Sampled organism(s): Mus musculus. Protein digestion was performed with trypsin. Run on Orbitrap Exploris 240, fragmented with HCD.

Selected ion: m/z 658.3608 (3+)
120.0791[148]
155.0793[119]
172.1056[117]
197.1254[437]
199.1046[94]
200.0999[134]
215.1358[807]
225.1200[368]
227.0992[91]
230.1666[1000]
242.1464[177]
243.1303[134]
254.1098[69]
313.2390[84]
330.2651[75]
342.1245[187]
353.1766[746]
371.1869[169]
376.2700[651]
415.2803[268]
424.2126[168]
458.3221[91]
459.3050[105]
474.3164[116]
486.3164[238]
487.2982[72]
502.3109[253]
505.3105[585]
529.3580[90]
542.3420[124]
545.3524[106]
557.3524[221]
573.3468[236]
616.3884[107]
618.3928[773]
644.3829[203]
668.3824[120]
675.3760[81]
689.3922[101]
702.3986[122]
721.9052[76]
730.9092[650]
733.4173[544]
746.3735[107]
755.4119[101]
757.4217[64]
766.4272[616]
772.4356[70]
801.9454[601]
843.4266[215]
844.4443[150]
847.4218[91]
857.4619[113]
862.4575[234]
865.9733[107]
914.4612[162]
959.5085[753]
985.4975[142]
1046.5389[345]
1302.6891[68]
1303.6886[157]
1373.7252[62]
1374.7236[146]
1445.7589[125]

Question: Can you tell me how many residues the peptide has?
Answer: The peptide has 14 residues.

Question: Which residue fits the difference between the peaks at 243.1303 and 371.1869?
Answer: The interval measures 128.0566 and matches glutamine (Q), residue mass 128.0586.

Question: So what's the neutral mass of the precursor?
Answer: 1972.061 Da, where the mass equals 3 times (m/z − 1.00728).

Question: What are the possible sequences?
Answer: ELQAAGK[TMT6plex]SPEDLEK[TMT6plex], 0.99

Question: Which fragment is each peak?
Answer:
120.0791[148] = ?
155.0793[119] = ?
172.1056[117] = QA-CO internal
197.1254[437] = ?
199.1046[94] = PE-CO internal
200.0999[134] = QA internal
215.1358[807] = a2
225.1200[368] = b2-H2O
227.0992[91] = PE internal
230.1666[1000] = whole tag
242.1464[177] = LQ internal
243.1303[134] = b2
254.1098[69] = ?
313.2390[84] = ?
330.2651[75] = ?
342.1245[187] = PED internal
353.1766[746] = b3-H2O
371.1869[169] = b3
376.2700[651] = y1
415.2803[268] = GK[TMT6plex] internal
424.2126[168] = b4-H2O
458.3221[91] = ?
459.3050[105] = ?
474.3164[116] = ?
486.3164[238] = AGK[TMT6plex] internal
487.2982[72] = y2-H2O
502.3109[253] = GK[TMT6plex]S internal
505.3105[585] = y2
529.3580[90] = ?
542.3420[124] = K[TMT6plex]SP internal
545.3524[106] = ?
557.3524[221] = AAGK[TMT6plex] internal
573.3468[236] = AGK[TMT6plex]S internal
616.3884[107] = ?
618.3928[773] = y3
644.3829[203] = ?
668.3824[120] = ?
675.3760[81] = ?
689.3922[101] = ?
702.3986[122] = y8^2
721.9052[76] = y9-H2O^2
730.9092[650] = y9^2
733.4173[544] = y4
746.3735[107] = ?
755.4119[101] = ?
757.4217[64] = y10-H2O^2
766.4272[616] = y10^2
772.4356[70] = ?
801.9454[601] = y11^2
843.4266[215] = ?
844.4443[150] = y5-H2O
847.4218[91] = ?
857.4619[113] = y12-NH3^2
862.4575[234] = y5
865.9733[107] = y12^2
914.4612[162] = ?
959.5085[753] = y6
985.4975[142] = ?
1046.5389[345] = y7
1302.6891[68] = ?
1303.6886[157] = ?
1373.7252[62] = ?
1374.7236[146] = ?
1445.7589[125] = ?